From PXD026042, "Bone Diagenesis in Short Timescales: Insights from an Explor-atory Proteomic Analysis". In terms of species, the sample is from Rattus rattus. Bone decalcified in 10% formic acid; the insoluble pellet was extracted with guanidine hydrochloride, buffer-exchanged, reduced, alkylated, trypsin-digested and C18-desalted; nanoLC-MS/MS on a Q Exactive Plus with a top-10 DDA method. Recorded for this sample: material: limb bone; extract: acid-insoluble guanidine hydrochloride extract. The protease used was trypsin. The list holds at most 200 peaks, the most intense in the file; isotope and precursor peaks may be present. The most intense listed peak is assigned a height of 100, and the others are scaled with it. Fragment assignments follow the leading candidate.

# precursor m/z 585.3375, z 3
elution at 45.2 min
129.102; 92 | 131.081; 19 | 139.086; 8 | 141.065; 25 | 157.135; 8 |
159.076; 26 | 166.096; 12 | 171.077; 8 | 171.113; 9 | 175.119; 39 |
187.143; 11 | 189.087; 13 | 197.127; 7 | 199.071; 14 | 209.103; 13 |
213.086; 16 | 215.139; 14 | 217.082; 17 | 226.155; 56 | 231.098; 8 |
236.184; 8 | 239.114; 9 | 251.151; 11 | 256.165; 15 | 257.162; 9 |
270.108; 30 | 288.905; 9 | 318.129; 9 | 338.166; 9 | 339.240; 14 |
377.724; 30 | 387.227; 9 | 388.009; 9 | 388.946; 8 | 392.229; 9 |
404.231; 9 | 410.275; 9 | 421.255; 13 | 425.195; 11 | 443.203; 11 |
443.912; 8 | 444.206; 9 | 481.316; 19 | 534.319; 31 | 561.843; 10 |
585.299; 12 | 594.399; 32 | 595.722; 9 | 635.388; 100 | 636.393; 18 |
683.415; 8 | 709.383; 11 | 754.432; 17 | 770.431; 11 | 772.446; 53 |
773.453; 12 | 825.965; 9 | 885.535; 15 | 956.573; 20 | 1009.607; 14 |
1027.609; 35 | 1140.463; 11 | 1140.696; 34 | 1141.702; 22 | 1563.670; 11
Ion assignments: 635.388 -> y5; 226.155 -> internal PK; 772.446 -> y6; 175.119 -> y1; 1027.609 -> y9; 1140.696 -> y10; 594.399 -> internal PKLAAL; 377.724 -> y6-H2O^2+; 270.108 -> b3-H2O; 159.076 -> b2; 141.065 -> b2-H2O; 1141.702 -> y10 isotope; 956.573 -> y8; 131.081 -> a2; 481.316 -> internal PKLAA; 636.393 -> y5 isotope; 217.082 -> internal SE; 754.432 -> y6-H2O; 213.086 -> internal ET-H2O; 885.535 -> y7; 256.165 -> internal LAA; 199.071 -> internal SE-H2O; 1009.607 -> y9-H2O; 215.139 -> internal TL; 339.240 -> internal PKL; 189.087 -> internal SE-CO; 421.255 -> y3; 773.453 -> y6 isotope; 251.151 -> internal LH; 709.383 -> b7-H2O; 187.143 -> internal TL-CO; 561.843 -> y10-H2O^2+; 257.162 -> y2-NH3; 404.231 -> y3-NH3; 410.275 -> internal PKLA; 239.114 -> internal HT; 318.129 -> internal SET; 231.098 -> internal ET; 683.415 -> y12^2+; 197.127 -> internal TL-H2O
Peptide candidates:
1) ASETPKLAALHTLFVR, 99%
PTMs: none
Precursor mass error: +1.1 ppm
Matched intensity: 71%
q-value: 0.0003
Neutral mass: 1752.991 Da